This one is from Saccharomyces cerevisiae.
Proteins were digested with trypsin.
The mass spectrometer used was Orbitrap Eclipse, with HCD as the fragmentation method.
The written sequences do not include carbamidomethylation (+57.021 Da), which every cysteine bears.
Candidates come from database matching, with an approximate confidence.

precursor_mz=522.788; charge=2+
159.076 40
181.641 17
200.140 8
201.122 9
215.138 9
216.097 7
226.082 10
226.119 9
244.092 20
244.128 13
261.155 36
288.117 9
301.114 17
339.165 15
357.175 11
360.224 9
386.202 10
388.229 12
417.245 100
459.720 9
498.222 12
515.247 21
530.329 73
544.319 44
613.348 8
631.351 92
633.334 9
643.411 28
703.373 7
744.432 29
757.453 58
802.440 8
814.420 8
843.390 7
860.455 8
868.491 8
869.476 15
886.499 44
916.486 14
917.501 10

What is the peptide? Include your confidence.
SAENLIGVNK
Posterior probability: 99%

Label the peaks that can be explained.
159.076 is b2, 216.097 is EN-CO internal, 226.082 is EN-H2O internal, 244.092 is EN internal, 244.128 is y2-NH3, 261.155 is y2, 288.117 is b3, 339.165 is ENL-H2O internal, 357.175 is ENL internal, 360.224 is y3, 417.245 is y4, 498.222 is b5-NH3, 515.247 is b5, 530.329 is y5, 643.411 is y6, 757.453 is y7, 868.491 is y8-H2O, 869.476 is y8-NH3, 886.499 is y8